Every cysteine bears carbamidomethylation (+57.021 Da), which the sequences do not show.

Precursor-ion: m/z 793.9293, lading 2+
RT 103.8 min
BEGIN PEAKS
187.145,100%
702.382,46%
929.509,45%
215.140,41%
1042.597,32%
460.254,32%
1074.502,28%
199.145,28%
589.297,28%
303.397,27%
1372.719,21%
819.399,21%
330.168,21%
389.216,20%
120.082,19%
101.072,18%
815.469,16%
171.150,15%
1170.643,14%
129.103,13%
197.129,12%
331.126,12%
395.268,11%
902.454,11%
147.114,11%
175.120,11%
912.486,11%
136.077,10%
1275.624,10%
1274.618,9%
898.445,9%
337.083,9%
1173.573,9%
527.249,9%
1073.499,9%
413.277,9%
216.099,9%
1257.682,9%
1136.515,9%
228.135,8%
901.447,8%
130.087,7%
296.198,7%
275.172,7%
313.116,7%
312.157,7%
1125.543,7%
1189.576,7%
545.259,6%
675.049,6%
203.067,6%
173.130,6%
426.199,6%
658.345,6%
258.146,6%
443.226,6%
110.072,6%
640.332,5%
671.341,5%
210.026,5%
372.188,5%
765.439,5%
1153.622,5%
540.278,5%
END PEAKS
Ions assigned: 147.114: y1 +K | 275.172: y2 +Q | 389.216: y3 +N | 460.254: y4 +A | 589.297: y5 +E | 702.382: y6 +L | 815.469: y7 +I | 929.509: y8 +N | 1042.597: y9 +L | 1170.643: y10 +Q | 1257.682: y11 +S | 1372.719: y12 +D | 215.140: b2 +TL | 330.168: b3 +D | 545.259: b5 +SQ | 658.345: b6 +L | 129.103: y1-H2O | 130.087: y1-NH3 | 258.146: y2-NH3 | 372.188: y3-NH3 | 443.226: y4-NH3 | 912.486: y8-NH3 | 1153.622: y10-NH3 | 197.129: b2-H2O | 312.157: b3-H2O | 527.249: b5-H2O | 640.332: b6-H2O | 187.145: a2 | 203.067: int(DS) | 216.099: int(SQ) | 228.135: int(LN) | 313.116: int(DSQ-H2O) | 331.126: int(DSQ) | 101.072: Imm-Q
Peptide candidates: {"TLDSQLNILEANQK": "almost certain"}
Modified residues: none
Molecular formula: C67H115N19O25
Calculated monoisotopic mass: 1585.8312 Da
Precursor error: +8.1 ppm
Matched intensity: 65%
Bonds covered: 12 of 13
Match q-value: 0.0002
Protein's organism: Drosophila melanogaster

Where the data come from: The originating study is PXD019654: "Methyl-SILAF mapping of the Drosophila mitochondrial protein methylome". Sampled organism(s): Drosophila melanogaster. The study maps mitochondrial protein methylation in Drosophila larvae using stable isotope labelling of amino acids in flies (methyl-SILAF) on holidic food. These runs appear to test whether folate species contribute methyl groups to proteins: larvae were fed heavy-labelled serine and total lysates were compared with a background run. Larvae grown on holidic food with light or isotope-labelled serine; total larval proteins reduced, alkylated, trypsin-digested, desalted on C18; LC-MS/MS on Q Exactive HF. enzyme=trypsin. Fragmentation was carried out by HCD.